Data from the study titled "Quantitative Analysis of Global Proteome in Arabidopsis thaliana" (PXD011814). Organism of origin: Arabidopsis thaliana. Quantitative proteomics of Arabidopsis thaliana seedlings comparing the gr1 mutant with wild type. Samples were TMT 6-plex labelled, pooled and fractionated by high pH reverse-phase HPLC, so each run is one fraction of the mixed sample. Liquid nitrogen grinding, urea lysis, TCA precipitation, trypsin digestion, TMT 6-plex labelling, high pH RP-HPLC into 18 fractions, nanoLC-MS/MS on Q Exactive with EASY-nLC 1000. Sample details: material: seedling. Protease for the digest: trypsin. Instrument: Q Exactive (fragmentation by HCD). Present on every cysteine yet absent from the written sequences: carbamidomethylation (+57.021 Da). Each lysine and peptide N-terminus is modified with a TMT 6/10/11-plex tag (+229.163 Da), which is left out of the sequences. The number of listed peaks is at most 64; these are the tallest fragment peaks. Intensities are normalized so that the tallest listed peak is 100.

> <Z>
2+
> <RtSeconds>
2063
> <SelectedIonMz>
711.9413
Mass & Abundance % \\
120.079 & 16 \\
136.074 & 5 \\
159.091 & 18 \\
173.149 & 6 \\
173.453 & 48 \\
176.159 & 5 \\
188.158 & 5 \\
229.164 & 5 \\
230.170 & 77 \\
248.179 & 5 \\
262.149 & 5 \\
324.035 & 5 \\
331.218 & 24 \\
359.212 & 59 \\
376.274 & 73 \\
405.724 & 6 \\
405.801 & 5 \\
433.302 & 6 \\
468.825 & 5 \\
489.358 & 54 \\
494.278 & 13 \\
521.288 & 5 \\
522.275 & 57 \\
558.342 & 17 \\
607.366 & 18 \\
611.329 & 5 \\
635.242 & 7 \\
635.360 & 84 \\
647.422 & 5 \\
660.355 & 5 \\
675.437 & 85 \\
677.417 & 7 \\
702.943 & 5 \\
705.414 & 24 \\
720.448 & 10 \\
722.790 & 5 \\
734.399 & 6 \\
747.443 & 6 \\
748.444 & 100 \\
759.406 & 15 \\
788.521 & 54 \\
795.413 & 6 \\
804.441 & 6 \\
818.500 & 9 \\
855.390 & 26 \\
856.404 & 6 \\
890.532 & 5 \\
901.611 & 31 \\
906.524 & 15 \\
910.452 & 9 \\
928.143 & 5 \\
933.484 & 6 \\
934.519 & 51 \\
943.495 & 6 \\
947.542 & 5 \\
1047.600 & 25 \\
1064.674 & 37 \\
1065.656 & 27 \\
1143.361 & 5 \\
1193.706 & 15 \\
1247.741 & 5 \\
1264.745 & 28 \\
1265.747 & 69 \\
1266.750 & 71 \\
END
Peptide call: EYLLWLK - near certain, 99%
Mods: only the fixed ones
Molecular formula: C65[13C]8H113N11[15N]2O15
Monoisotopic mass: 1421.8688 Da
Share of listed intensity explained: 62%
Observed mass: 1421.868 Da
Peaks accounted for: b4 at 748.444; y3 at 675.437; b3 at 635.360; tag ion at 230.170; y1 at 376.274; b1 at 359.212; b2 at 522.275; y2 at 489.358; y4 at 788.521; b5 at 934.519; y6 at 1064.674; y5 at 901.611; b6 at 1047.600; a1 at 331.218; immonium W at 159.091; a3 at 607.366; a5 at 906.524; a2 at 494.278; a4 at 720.448; immonium Y at 136.074